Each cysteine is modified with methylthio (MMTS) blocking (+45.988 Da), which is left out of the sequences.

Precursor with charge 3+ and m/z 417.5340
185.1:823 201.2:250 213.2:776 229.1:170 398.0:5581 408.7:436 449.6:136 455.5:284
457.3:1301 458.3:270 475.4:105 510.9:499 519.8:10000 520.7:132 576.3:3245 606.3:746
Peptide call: VLEDVRDCQK
Confidence in the match: fairly high
Formula: C50H87N15O18S2; Error: +0.5 ppm; Share of listed intensity explained: 92%; Bonds covered: 4 of 9; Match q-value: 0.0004; Precursor neutral mass: 1249.580 Da; Order not fixed by the main ion series: V5-K10
Annotated peaks: 519.8: y8^2, 398.0: y6^2, 576.3: y9^2, 457.3: b4, 185.1: a2, 213.2: b2, 510.9: y8-18^2, 455.5: y7^2, 458.3: b4 13C

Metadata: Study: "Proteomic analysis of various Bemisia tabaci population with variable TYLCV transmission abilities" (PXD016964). Material from Bemisia tabaci was analysed. The digesting enzyme was trypsin. Source instrument: LTQ Orbitrap Velos. Fragment tolerance: 0.5 m/z.